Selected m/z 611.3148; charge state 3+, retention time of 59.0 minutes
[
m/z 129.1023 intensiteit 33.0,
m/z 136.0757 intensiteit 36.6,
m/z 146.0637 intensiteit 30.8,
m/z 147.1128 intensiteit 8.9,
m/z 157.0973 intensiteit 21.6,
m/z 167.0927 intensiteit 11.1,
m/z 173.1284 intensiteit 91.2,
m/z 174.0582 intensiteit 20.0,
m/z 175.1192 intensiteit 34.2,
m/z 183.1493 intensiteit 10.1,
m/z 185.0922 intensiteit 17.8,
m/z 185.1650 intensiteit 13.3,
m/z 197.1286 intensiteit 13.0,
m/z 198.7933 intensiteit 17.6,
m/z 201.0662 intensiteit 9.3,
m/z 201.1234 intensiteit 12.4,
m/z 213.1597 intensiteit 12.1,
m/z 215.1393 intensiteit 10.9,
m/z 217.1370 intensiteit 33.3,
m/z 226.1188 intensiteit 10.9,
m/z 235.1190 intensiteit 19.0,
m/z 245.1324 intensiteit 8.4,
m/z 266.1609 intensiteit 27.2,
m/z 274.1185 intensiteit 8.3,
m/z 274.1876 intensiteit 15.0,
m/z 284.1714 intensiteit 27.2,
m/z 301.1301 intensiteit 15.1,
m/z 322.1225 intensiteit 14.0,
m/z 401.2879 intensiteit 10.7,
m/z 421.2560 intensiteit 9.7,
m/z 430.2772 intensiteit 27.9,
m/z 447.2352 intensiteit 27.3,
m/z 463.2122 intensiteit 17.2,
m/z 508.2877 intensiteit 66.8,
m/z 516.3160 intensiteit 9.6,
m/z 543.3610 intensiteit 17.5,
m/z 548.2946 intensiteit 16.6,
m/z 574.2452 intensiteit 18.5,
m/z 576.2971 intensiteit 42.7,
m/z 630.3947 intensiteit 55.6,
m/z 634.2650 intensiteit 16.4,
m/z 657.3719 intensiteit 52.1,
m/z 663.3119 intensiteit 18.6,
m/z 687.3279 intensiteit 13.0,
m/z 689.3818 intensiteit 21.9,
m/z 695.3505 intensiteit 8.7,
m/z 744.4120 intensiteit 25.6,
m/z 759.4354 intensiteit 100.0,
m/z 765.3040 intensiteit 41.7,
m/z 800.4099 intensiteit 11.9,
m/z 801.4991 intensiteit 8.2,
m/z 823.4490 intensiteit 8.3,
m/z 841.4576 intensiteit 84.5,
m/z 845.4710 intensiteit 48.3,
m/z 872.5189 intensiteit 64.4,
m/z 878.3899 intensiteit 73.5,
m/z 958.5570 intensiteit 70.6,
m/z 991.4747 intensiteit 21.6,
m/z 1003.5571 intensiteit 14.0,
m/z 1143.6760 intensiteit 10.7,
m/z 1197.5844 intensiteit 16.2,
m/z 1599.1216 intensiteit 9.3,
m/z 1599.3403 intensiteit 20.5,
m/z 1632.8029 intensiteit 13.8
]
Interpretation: (ac)-MEPPHMLIPSPIYHK, 99%
PTMs: acetylation on the N-terminus
Formula: C85H130N20O21S2
Monoisotopic mass: 1830.9161 Da
Precursor error: +3.5 ppm
Backbone bonds with an ion: 9 of 14
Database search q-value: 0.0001
Organism: Schistosoma mansoni
Neutral mass: 1830.923 Da
Residues whose order the peaks leave open: E2-H5, P9-S10, P11-I12
Peak identities:
[
m/z 129.1023 intensiteit 33.0 = y1-H2O,
m/z 136.0757 intensiteit 36.6 = imm(Y),
m/z 146.0637 intensiteit 30.8 = a1,
m/z 147.1128 intensiteit 8.9 = y1,
m/z 157.0973 intensiteit 21.6 = ?,
m/z 167.0927 intensiteit 11.1 = ?,
m/z 173.1284 intensiteit 91.2 = ?,
m/z 174.0582 intensiteit 20.0 = b1,
m/z 175.1192 intensiteit 34.2 = ?,
m/z 183.1493 intensiteit 10.1 = ?,
m/z 185.0922 intensiteit 17.8 = ?,
m/z 185.1650 intensiteit 13.3 = ?,
m/z 197.1286 intensiteit 13.0 = ?,
m/z 198.7933 intensiteit 17.6 = ?,
m/z 201.0662 intensiteit 9.3 = ?,
m/z 201.1234 intensiteit 12.4 = ?,
m/z 213.1597 intensiteit 12.1 = ?,
m/z 215.1393 intensiteit 10.9 = ?,
m/z 217.1370 intensiteit 33.3 = ?,
m/z 226.1188 intensiteit 10.9 = ?,
m/z 235.1190 intensiteit 19.0 = ?,
m/z 245.1324 intensiteit 8.4 = ?,
m/z 266.1609 intensiteit 27.2 = y2-H2O,
m/z 274.1185 intensiteit 8.3 = ?,
m/z 274.1876 intensiteit 15.0 = ?,
m/z 284.1714 intensiteit 27.2 = y2,
m/z 301.1301 intensiteit 15.1 = ?,
m/z 322.1225 intensiteit 14.0 = ?,
m/z 401.2879 intensiteit 10.7 = ?,
m/z 421.2560 intensiteit 9.7 = ?,
m/z 430.2772 intensiteit 27.9 = ?,
m/z 447.2352 intensiteit 27.3 = y3,
m/z 463.2122 intensiteit 17.2 = internal PPHM,
m/z 508.2877 intensiteit 66.8 = ?,
m/z 516.3160 intensiteit 9.6 = ?,
m/z 543.3610 intensiteit 17.5 = ?,
m/z 548.2946 intensiteit 16.6 = ?,
m/z 574.2452 intensiteit 18.5 = ?,
m/z 576.2971 intensiteit 42.7 = internal PPHML,
m/z 630.3947 intensiteit 55.6 = ?,
m/z 634.2650 intensiteit 16.4 = b5,
m/z 657.3719 intensiteit 52.1 = y5,
m/z 663.3119 intensiteit 18.6 = ?,
m/z 687.3279 intensiteit 13.0 = ?,
m/z 689.3818 intensiteit 21.9 = internal PPHMLI,
m/z 695.3505 intensiteit 8.7 = internal PSPIYH,
m/z 744.4120 intensiteit 25.6 = ?,
m/z 759.4354 intensiteit 100.0 = ?,
m/z 765.3040 intensiteit 41.7 = b6,
m/z 800.4099 intensiteit 11.9 = ?,
m/z 801.4991 intensiteit 8.2 = ?,
m/z 823.4490 intensiteit 8.3 = y7-H2O,
m/z 841.4576 intensiteit 84.5 = y7,
m/z 845.4710 intensiteit 48.3 = ?,
m/z 872.5189 intensiteit 64.4 = ?,
m/z 878.3899 intensiteit 73.5 = b7,
m/z 958.5570 intensiteit 70.6 = ?,
m/z 991.4747 intensiteit 21.6 = b8,
m/z 1003.5571 intensiteit 14.0 = ?,
m/z 1143.6760 intensiteit 10.7 = ?,
m/z 1197.5844 intensiteit 16.2 = ?,
m/z 1599.1216 intensiteit 9.3 = ?,
m/z 1599.3403 intensiteit 20.5 = ?,
m/z 1632.8029 intensiteit 13.8 = ?
]
Further peaks fit a co-eluting peptide: SIDSDGDGKLTLDDLIR [z=3] - 175.1192 [y1], 201.1234 [b2], 401.2879 [y3], 516.3160 [y4], 845.4710 [y7], 958.5570 [y8], 1143.6760 [y10], 1632.8029 [y15]

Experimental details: The sample comes from Schistosoma mansoni. Experimental condition: material: esophageal fragment; time: adult, 45 days after mouse infection. enzyme=trypsin.